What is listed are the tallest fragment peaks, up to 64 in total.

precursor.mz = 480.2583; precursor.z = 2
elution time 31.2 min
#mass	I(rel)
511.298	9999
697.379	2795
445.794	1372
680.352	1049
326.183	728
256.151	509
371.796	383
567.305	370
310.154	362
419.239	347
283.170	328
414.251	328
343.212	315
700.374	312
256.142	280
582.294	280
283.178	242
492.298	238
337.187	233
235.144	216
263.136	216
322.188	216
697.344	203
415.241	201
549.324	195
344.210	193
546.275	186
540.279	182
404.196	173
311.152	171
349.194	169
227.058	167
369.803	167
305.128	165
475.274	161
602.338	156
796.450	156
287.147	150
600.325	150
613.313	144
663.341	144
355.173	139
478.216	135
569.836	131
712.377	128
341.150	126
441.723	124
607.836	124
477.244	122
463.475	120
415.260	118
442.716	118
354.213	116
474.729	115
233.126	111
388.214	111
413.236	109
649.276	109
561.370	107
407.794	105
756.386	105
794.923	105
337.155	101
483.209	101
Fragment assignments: y3 +PAR at 343.212 | y4 +A at 414.251 | y5 +P at 511.298 | y5^2 at 256.151 | y6 +W at 697.379 | y6^2 at 349.194 | y7 +V at 796.450 | b2 +YV at 263.136 | b4 +WP at 546.275 | y3-NH3 at 326.183 | y6-NH3 at 680.352 | a2 at 235.144 | int(PAPA) at 337.187
Best candidate: YVWPAPAR - 99%
Mods: none | Chemical formula: C47H66N12O10 | Calculated monoisotopic mass: 958.5025 Da | Error: -0.5 ppm | Share of listed intensity explained: 63% | Source protein: Phosphatidylglycerophosphate synthase (CCNA_01217, A0A0H3C8X4) | Location: 167-174 | Species: Caulobacter vibrioides | Measured neutral mass: 958.502 Da

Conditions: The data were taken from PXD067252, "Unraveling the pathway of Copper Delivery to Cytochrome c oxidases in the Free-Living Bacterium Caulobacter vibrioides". The analysed material came from Caulobacter vibrioides NA1000. Washed cell pellets lysed by pressure disruption with 0.01% SDS; FASP with DTT/iodoacetamide and overnight trypsin digestion; nanoElute C18 25 cm nano-LC coupled to timsTOF Pro, DDA-PASEF, Mascot search. Recorded for this sample: strain: NA1000; material: whole cells. The peptides come from proteins digested with trypsin. Instrument of acquisition: timsTOF Pro.